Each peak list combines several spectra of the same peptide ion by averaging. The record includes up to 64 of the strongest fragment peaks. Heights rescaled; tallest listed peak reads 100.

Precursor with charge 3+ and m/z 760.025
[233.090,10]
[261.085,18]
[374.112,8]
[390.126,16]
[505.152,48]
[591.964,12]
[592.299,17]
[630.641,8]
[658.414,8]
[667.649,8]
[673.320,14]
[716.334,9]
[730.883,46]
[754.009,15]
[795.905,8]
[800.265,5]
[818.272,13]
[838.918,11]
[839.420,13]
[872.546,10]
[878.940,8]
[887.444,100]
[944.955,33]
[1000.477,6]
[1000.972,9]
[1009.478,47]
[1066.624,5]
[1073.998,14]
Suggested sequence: MEEDPSEPC[Carbamidomethyl]HGHITSLAVLR (0.90)
Mods: carbamidomethylation on C9; Molecular formula: C95H152N28O33S2; Theoretical neutral mass: 2277.0518 Da; Intensity explained: 88%; Bonds covered: 9 of 19; Order not fixed by the main ion series: S6-E7, P8-H10, G11-H12, I13-T14, S15-R20
Annotated peaks:
[233.090,10] (a2)
[261.085,18] (b2)
[374.112,8] (int(EED))
[390.126,16] (b3)
[505.152,48] (b4)
[591.964,12] (none)
[592.299,17] (none)
[630.641,8] (none)
[658.414,8] (y6)
[667.649,8] (none)
[673.320,14] (y18^3)
[716.334,9] (y19^3)
[730.883,46] (y13^2)
[754.009,15] (prec-18^3)
[795.905,8] (none)
[800.265,5] (b7-18)
[818.272,13] (b7)
[838.918,11] (y15^2)
[839.420,13] (y15^2 iso1)
[872.546,10] (y8)
[878.940,8] (none)
[887.444,100] (y16^2)
[944.955,33] (y17^2)
[1000.477,6] (y18-18^2)
[1000.972,9] (y18-17^2)
[1009.478,47] (y18^2)
[1066.624,5] (y10)
[1073.998,14] (y19^2)

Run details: Organism of origin: Zea mays. Fragmentation was done with CID.